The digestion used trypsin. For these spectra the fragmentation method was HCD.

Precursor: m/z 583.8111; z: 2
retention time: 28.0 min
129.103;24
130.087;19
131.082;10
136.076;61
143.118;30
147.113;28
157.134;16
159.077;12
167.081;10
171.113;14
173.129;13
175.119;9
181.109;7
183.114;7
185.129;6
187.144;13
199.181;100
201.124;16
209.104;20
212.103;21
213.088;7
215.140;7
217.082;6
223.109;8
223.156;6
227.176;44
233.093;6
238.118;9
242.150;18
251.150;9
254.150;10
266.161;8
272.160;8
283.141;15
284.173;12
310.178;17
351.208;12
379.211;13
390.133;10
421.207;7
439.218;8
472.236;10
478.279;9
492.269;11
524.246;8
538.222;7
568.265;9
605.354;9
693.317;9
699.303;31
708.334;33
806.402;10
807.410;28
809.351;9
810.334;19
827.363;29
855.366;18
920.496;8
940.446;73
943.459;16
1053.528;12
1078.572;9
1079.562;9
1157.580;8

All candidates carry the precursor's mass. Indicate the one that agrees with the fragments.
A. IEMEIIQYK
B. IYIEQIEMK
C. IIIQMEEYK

(C)
Number of matched b and y ions: 3 for A, 2 for B and 9 for C.

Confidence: confident, 99%
Interpreted peaks:
147.113 → y1
310.178 → y2
439.218 → y3
568.265 → y4
699.303 → y5
827.363 → y6
940.446 → y7
1053.528 → y8
227.176 → b2
129.103 → y1-H2O
130.087 → y1-NH3
421.207 → y3-H2O
809.351 → y6-H2O
810.334 → y6-NH3
199.181 → a2
242.150 → internal IQ
390.133 → internal MEE
136.076 → Y immonium